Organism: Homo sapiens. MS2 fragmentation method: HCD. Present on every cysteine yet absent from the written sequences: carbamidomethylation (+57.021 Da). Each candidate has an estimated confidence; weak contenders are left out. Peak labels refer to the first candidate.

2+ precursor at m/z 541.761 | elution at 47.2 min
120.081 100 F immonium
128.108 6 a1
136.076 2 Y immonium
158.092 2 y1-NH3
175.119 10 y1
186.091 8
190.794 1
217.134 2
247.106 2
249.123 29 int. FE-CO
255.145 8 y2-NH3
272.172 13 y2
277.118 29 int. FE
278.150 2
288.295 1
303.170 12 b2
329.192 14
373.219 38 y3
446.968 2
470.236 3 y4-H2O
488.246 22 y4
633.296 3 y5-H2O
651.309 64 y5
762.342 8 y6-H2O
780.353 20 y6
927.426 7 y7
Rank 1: (ac)-LFEYDTPR (firm, 99%)
Calculated mass: 1081.5080 Da
Share of listed intensity explained: 92%
Bond coverage: 7 of 7